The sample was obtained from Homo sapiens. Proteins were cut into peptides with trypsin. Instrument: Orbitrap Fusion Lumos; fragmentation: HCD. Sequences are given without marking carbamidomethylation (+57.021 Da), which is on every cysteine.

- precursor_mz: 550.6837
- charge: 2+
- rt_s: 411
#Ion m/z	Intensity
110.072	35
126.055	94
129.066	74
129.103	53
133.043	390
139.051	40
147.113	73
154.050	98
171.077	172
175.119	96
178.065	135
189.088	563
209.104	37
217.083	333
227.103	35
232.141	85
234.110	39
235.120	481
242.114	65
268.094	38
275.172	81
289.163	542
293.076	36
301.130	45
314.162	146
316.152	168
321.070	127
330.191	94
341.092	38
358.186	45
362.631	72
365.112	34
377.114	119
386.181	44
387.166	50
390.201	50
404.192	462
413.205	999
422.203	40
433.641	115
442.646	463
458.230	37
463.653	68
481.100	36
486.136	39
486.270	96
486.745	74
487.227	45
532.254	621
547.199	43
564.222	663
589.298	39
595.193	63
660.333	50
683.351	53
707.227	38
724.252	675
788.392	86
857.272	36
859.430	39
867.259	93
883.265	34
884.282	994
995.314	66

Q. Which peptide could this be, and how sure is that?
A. SECCCDGGR
Conf.: 0.99

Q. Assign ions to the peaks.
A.
- 133.043: Imm-C(cam)
- 175.119: y1
- 189.088: a2
- 217.083: b2
- 232.141: y2
- 289.163: y3
- 293.076: int(CC-CO)
- 321.070: int(CC)
- 362.631: y6 2+
- 377.114: b3
- 386.181: y4-H2O
- 387.166: y4-NH3
- 404.192: y4
- 433.641: y7-H2O 2+
- 442.646: y7 2+
- 481.100: int(CCC)
- 547.199: y5-NH3
- 564.222: y5
- 707.227: y6-NH3
- 724.252: y6
- 867.259: y7-NH3
- 884.282: y7
- 995.314: y8-H2O

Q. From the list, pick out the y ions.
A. y1, y2, y3, y4, y5, y6 and y7.

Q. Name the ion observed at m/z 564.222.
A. The peak at m/z 564.222 is assigned to y5, which represents the last 5 residues (CDGGR), charge 1+.

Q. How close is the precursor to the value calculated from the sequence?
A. The calculated m/z comes out at 550.6813, for an error of +4.3 ppm.

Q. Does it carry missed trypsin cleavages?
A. Zero missed sites.